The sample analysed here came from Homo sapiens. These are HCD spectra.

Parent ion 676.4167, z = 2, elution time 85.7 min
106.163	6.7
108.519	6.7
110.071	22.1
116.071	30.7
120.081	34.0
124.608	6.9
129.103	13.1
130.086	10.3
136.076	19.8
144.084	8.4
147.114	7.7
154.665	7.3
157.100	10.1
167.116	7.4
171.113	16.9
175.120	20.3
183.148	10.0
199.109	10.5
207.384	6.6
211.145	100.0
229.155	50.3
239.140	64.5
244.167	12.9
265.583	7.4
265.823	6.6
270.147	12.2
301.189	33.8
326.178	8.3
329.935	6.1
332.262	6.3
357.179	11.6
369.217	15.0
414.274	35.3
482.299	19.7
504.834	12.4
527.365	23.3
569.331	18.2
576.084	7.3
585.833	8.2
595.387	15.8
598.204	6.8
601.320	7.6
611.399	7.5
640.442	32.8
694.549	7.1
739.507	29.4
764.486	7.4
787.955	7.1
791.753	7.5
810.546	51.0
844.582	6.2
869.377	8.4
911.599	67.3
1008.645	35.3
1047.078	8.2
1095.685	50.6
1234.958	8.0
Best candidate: [Acetyl]-TLSPTAVLILGPK
Assignment confidence: 99%
Modifications: acetylation on the N-terminus
Monoisotopic mass: 1350.8123 Da
Error: +4.9 ppm
Matched intensity: 62%
Backbone bonds with an ion: 11 of 12
From protein: BPI fold-containing family B member 1 (BPIFB1, Q8TDL5)
Residues: 22-34
Taxon: Homo sapiens
Measured neutral mass: 1350.819 Da
Order not shown by the fragments: T1-L2
Interpreted peaks:
mz,ion
147.114,y1 +K
244.167,y2 +P
301.189,y3 +G
414.274,y4 +L
527.365,y5 +I
640.442,y6 +L
739.507,y7 +V
810.546,y8 +A
911.599,y9 +T
1008.645,y10 +P
504.834,y10^2
1095.685,y11 +S
129.103,y1-18
130.086,y1-17
239.140,b2-18
326.178,b3-18
116.071,a1
229.155,a2
171.113,int AV
199.109,int PT
270.147,int PTA
357.179,int SPTA
369.217,int PTAV
482.299,int PTAVL
595.387,int PTAVLI